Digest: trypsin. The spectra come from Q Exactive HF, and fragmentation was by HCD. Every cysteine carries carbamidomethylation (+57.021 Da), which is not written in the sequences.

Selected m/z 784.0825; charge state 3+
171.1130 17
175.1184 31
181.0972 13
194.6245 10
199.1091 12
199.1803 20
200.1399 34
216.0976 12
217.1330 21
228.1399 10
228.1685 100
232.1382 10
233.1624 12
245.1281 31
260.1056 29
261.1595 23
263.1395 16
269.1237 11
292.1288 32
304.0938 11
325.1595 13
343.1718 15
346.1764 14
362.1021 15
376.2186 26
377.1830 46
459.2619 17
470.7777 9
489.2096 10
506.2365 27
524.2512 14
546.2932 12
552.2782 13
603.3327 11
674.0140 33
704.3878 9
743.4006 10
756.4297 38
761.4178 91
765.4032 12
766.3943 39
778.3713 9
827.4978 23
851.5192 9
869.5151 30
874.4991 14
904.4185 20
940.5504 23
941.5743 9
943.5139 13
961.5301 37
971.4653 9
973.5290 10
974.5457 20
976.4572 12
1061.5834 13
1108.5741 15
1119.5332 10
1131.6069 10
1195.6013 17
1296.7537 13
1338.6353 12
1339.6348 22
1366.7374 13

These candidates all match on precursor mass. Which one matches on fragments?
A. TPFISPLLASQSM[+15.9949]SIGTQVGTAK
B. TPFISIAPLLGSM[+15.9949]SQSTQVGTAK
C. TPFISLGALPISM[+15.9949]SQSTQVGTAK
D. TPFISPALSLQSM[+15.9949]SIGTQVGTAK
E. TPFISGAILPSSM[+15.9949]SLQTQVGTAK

Pick A, TPFISPLLASQSM[+15.9949]SIGTQVGTAK.

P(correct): 99%
Peak assignments:
- a2, 171.1130
- b2-H2O, 181.0972
- b2, 199.1091
- y2-H2O, 200.1399
- b3, 346.1764
- y4, 376.2186
- b4, 459.2619
- b5, 546.2932
- y7, 704.3878
- y8-H2O, 743.4006
- b7, 756.4297
- y8, 761.4178
- b8, 869.5151
- y9, 874.4991
- b9, 940.5504
- y10-H2O, 943.5139
- y10, 961.5301
- y11, 1108.5741
- y12-CH4SO, 1131.6069
- y12, 1195.6013